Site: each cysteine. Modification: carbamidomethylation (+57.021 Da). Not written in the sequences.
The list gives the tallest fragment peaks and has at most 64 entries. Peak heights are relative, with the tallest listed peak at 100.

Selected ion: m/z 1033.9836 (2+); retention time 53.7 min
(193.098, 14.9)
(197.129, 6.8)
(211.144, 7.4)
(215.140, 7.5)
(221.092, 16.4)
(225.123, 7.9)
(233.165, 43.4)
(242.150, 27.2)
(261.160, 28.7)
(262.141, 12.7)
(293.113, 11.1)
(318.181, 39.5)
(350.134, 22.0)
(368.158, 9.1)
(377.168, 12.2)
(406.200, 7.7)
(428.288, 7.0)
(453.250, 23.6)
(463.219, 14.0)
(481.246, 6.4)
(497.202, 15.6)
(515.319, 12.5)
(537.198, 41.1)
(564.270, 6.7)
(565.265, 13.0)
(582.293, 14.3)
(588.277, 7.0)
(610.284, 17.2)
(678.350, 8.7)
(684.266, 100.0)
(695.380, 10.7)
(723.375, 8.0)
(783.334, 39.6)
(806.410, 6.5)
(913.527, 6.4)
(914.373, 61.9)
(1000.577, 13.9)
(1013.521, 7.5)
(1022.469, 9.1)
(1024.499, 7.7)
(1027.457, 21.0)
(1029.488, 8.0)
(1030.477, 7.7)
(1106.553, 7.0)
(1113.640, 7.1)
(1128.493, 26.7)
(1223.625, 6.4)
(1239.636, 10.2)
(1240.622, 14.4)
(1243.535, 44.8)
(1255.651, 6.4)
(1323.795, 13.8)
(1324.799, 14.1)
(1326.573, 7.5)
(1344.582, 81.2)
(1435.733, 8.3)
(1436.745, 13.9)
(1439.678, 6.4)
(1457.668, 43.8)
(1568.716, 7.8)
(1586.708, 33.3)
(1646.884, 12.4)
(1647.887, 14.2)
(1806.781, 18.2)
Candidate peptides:
- LFGYELTDTIMVFCDDK | very strong
Calculated mass: 2065.9377 Da
Error: +7.2 ppm
Bond coverage: 14 of 16
From protein: FACT complex subunit SPT16 (SUPT16H, Q9Y5B9)
Taxon: Homo sapiens
Observed mass: 2065.953 Da
Residues the ladder does not order: L1-F2, D16-K17
Peak annotations:
193.098 internal GY-28
197.129 internal LT-18
215.140 internal LT
221.092 internal GY
233.165 a2
261.160 b2
262.141 y2
293.113 internal YE
318.181 b3
350.134 internal GYE
368.158 internal FGY
377.168 y3
406.200 internal YEL
453.250 a4
463.219 internal GYEL
481.246 b4
497.202 internal FGYE
537.198 y4
582.293 a5
610.284 b5
684.266 y5
695.380 a6
723.375 b6
783.334 y6
806.410 b7-18
914.373 y7
1027.457 y8
1128.493 y9
1243.535 y10
1326.573 y11-18
1344.582 y11
1457.668 y12
1568.716 y13-18
1586.708 y13
1806.781 y15

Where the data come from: The sample comes from Homo sapiens. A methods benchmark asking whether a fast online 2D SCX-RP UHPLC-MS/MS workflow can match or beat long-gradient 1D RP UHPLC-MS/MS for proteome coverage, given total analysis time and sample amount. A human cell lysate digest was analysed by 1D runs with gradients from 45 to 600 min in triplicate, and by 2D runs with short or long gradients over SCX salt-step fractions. Sample conditions: run type: fraction series; material: cell lysate tryptic digest; method: 2D SCX-RP UHPLC-MS/MS, short gradients; fraction: SCX 500 mM salt step. Fragmentation: HCD.